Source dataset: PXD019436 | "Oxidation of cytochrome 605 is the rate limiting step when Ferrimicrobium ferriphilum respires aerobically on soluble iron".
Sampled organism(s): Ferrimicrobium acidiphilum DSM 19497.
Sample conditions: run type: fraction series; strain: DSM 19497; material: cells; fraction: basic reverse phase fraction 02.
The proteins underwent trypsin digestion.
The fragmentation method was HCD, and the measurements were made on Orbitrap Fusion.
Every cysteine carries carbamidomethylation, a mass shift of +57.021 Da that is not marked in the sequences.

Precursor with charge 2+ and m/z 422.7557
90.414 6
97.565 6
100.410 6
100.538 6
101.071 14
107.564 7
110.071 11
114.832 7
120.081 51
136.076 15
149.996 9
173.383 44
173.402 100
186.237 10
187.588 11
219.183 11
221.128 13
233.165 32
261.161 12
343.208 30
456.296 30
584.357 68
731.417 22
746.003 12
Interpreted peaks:
- y5, 584.357
- Imm-F, 120.081
- a2, 233.165
- y4, 456.296
- y3, 343.208
- y6, 731.417
- Imm-Q, 101.071
- b2, 261.161
ID: LFQLPAR (prob. 98%)
Modifications: none; Molecular formula: C40H65N11O9; Share of listed intensity explained: 49%; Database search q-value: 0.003; Source protein: Tyrosine phenol-lyase (tpl, A0A0D8FQH8); Peptide ends: one end was not made by the enzyme; Residues whose order the peaks leave open: P5-R7